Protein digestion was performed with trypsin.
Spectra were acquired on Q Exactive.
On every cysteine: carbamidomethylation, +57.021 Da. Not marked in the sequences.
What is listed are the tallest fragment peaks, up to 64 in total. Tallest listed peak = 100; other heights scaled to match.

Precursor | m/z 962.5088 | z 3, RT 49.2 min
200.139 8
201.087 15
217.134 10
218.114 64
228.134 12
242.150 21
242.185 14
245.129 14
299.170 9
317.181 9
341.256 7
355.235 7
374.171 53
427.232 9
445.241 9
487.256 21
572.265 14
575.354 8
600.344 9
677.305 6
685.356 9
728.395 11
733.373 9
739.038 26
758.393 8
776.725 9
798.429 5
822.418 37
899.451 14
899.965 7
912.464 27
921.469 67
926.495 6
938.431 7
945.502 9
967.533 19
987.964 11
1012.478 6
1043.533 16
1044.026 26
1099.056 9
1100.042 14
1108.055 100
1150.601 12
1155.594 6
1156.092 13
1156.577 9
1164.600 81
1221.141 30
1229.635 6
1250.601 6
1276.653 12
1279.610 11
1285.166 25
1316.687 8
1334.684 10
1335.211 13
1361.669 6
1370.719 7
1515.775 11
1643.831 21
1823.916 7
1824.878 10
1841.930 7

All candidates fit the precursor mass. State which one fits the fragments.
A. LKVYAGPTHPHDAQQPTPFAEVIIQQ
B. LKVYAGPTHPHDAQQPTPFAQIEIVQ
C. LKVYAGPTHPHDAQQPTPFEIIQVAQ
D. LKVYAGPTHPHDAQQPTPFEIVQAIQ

Option C. Matches among the b and y ions: 14 for A, 14 for B, 22 for C and 16 for D.

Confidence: 90%
Peaks accounted for: 218.114 y2, 317.181 y3, 445.241 y4, 1370.719 y12, 1156.092 y21++, 242.185 b2, 341.256 b3, 575.354 b5, 967.533 b9, 1316.687 b12, 1515.775 b14, 758.393 b14++, 1643.831 b15, 822.418 b15++, 1841.930 b17, 921.469 b17++, 1043.533 b19++, 1108.055 b20++, 1164.600 b21++, 1221.141 b22++, 1285.166 b23++, 1334.684 b24++, 201.087 y2-NH3, 299.170 y3-H2O, 427.232 y4-H2O, 685.356 b13-H2O++, 1823.916 b17-H2O, 1824.878 b17-NH3, 912.464 b17-H2O++, 1099.056 b20-H2O++, 1155.594 b21-H2O++, 1276.653 b23-NH3++, 200.139 QV-CO internal, 217.134 PF-CO internal, 228.134 QV internal, 242.150 IQ internal, 245.129 PF internal, 355.235 IIQ internal, 374.171 PFE internal, 487.256 PFEI internal, 600.344 PFEII internal, 677.305 PHDAQQ internal, 728.395 PFEIIQ internal, 1044.026 b19++ isotope